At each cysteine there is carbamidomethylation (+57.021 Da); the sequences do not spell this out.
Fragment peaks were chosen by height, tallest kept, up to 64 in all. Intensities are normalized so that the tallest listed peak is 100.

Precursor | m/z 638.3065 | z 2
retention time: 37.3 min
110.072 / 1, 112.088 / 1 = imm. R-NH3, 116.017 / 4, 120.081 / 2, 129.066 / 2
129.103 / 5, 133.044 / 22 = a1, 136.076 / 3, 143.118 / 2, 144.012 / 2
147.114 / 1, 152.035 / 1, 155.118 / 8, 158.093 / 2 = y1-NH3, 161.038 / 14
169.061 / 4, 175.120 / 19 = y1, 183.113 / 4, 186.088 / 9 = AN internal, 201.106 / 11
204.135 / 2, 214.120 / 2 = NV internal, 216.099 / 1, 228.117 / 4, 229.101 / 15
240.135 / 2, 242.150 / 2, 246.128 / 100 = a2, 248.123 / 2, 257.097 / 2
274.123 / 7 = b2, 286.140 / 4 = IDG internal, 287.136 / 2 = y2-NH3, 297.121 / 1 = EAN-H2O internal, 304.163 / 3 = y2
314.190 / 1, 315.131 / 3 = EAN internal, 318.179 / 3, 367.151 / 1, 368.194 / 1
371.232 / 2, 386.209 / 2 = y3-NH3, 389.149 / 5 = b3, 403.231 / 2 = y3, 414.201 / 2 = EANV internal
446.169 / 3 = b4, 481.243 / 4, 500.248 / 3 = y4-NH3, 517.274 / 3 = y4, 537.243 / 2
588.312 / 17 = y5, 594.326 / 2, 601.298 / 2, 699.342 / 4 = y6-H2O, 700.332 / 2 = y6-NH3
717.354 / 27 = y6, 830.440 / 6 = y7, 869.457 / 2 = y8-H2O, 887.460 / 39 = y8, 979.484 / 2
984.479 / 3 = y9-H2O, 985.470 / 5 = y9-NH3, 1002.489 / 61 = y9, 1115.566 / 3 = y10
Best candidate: CIDGIEANVER, probability 99%
Modifications: only the fixed ones
Chemical formula: C51H86N16O20S
Calculated monoisotopic mass: 1274.5925 Da
Precursor mass error: +4.7 ppm
Cleavages seen: 10 of 10
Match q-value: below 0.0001
Observed mass: 1274.598 Da
Order not shown by the fragments: none

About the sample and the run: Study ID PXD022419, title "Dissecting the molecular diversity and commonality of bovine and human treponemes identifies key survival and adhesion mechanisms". The sample: material: cell pellet. The digesting enzyme was trypsin. Data acquired on Q Exactive.